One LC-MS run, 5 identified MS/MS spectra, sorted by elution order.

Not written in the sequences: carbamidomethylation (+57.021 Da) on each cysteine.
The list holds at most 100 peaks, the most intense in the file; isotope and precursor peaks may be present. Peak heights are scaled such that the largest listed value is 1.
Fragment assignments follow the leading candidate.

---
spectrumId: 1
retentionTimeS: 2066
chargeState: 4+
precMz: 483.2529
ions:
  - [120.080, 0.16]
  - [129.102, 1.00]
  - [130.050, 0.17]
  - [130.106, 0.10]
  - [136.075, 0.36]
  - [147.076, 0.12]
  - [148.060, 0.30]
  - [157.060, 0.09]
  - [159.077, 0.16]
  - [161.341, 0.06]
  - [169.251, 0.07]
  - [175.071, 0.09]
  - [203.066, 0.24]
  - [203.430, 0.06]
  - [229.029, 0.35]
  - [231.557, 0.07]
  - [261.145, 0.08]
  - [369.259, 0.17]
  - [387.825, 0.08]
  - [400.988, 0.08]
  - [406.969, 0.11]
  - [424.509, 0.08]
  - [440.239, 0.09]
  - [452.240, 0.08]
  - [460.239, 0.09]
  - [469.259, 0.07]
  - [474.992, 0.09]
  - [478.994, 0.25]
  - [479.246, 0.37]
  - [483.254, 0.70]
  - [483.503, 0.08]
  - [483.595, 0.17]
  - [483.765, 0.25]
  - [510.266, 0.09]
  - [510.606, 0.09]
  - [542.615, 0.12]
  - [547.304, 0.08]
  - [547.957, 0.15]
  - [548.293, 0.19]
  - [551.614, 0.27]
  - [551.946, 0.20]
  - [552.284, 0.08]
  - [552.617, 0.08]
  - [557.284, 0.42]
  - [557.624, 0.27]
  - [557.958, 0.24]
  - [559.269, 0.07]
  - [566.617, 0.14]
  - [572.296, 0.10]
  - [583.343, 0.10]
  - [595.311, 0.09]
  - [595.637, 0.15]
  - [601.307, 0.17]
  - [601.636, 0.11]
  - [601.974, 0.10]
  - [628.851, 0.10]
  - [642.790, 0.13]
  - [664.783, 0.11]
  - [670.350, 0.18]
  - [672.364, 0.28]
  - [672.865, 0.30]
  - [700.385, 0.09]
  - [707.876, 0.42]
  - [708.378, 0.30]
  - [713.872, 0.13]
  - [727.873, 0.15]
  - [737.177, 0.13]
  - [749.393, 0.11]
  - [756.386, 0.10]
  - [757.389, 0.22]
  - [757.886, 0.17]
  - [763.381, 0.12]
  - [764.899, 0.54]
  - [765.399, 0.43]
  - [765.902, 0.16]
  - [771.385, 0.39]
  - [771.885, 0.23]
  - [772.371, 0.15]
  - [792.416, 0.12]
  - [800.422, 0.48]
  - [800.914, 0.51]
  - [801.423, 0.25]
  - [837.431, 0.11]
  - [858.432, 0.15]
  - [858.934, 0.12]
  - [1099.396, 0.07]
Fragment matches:
148.060: y1 +E
261.145: y2 +L
547.304: y10 2+
628.851: y11 2+ +Y
672.364: y12 2+ +S
707.876: y13 2+ +A
764.899: y14 2+ +N
510.266: y14 3+
800.422: y15 2+ +A
572.296: y16 3+ +D
601.307: y17 3+ +S
557.284: b16 3+
130.050: y1-H2O
756.386: y14-NH3 2+
478.994: parent-NH3 4+
483.254: parent 4+
136.075: immonium Y
479.246: parent-NH3 4+ 13C
483.503: parent 4+ 13C
557.624: b16 3+ 13C
557.958: b16 3+ 13C2
601.636: y17 3+ 13C
601.974: y17 3+ 13C2
672.865: y12 2+ 13C
708.378: y13 2+ 13C
765.399: y14 2+ 13C
765.902: y14 2+ 13C2
Best hit: KSDANASYLRAARAGHLE
Posterior probability: 99%
PTMs: none
Calculated mass: 1928.9817 Da
Error: +0.4 ppm
Residues the ladder does not order: L9-H16

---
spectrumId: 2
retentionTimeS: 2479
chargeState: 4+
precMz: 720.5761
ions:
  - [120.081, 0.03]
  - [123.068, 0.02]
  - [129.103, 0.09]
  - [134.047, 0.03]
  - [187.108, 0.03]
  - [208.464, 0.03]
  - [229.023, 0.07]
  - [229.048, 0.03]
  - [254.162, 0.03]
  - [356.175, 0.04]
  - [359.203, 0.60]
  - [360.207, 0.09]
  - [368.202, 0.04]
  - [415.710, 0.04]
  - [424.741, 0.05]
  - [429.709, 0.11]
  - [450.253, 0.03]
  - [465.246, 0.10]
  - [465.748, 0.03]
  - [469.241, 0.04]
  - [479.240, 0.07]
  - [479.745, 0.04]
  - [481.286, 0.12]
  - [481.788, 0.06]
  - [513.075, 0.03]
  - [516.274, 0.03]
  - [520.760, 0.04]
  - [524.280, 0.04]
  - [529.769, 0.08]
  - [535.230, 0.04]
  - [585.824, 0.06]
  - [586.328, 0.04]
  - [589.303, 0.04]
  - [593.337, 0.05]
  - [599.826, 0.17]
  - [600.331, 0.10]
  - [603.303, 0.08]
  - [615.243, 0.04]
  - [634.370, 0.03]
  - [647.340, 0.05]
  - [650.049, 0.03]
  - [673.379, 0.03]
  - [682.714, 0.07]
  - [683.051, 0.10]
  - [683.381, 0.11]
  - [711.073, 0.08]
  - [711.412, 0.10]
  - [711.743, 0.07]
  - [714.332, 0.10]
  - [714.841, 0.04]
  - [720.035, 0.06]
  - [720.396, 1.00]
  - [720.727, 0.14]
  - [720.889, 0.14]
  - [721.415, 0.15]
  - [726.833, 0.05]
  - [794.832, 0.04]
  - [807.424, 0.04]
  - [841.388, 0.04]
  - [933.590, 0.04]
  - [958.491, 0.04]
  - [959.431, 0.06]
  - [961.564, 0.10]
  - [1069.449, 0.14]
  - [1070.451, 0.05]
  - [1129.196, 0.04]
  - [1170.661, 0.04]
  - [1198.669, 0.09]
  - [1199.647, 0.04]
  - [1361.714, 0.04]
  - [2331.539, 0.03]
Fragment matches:
359.203: y3 +PRS
959.431: y9
714.332: y14 2+
356.175: b5 2+
429.709: b6 2+ +F
479.240: b7 2+ +V
529.769: b8 2+ +T
603.303: b9 2+ +F
726.833: b11 2+ +SC
123.068: y2-NH3 2+
841.388: b6-NH3
520.760: b8-H2O 2+
469.241: int(PGADK)
120.081: immonium F
360.207: y3 13C
479.745: b7 2+ 13C
Best hit: KRCHEFVTFSCPGADKGPDTDDPRS
Posterior probability: 90%
PTMs: only the fixed ones
Calculated mass: 2878.2763 Da
Error: -0.3 ppm
Residues the ladder does not order: K1-E5, S10-C11, P12-K16, G17-D22, P23-S25

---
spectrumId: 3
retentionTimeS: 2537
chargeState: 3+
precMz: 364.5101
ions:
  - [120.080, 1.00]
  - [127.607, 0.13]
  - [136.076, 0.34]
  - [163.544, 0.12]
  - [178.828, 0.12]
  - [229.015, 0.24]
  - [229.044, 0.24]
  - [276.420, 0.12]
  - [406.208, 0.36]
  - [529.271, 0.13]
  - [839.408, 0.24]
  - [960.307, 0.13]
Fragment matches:
529.271: b4
839.408: b6 +FY
120.080: immonium F
136.076: immonium Y
Best hit: KERDFYFS
Posterior probability: 90%
PTMs: none
Calculated mass: 1090.5084 Da
Error: +0.1 ppm
Residues the ladder does not order: K1-D4, F5-Y6, F7-S8

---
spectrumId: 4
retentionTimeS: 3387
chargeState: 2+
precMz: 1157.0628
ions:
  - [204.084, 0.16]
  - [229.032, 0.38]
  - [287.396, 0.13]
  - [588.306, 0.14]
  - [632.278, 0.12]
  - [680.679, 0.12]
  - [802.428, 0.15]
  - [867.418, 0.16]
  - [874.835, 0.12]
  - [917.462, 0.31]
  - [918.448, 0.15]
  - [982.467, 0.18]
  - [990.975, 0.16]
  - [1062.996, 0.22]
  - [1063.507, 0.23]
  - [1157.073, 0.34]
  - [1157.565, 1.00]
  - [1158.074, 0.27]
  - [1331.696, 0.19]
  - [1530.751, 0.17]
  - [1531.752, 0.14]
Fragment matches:
982.467: y10
588.306: b5
802.428: b7 +TI
917.462: b8 +D
1331.696: b12
1530.751: b14 +QA
990.975: b18 2+
1062.996: b20 2+ +SG
1531.752: b14 13C
Best hit: KTTQETIDKTANQASDTFSGIG
Posterior probability: 90%
PTMs: none
Calculated mass: 2312.1132 Da
Error: -0.9 ppm
Residues the ladder does not order: K1-E5, T6-I7, K9-N12, Q13-A14, S15-F18, S19-G20, I21-G22

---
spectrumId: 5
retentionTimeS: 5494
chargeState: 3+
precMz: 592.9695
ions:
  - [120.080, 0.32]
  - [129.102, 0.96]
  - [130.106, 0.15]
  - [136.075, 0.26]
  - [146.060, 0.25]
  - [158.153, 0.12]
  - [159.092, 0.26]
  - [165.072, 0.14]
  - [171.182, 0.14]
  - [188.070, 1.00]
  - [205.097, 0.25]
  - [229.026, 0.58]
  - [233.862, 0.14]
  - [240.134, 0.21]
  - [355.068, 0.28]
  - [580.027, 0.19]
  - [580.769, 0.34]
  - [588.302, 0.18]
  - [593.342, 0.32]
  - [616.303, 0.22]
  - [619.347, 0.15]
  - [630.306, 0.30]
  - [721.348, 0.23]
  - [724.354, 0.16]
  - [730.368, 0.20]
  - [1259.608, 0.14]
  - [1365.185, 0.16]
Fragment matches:
205.097: y1 +W
580.769: b10 2+
1259.608: b11 +V
630.306: b11 2+
730.368: b13 2+ +IS
159.092: immonium W
Best hit: KDEVAARM[Oxidation]NEVISLW
Posterior probability: 90%
PTMs: oxidation on M8
Calculated mass: 1775.8876 Da
Error: -0.5 ppm
Residues the ladder does not order: K1-E10, I12-S13

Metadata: Origin (species): Homo sapiens. Protease used: Lys-N. Fragment spectra were generated by HCD and measured on Orbitrap Eclipse.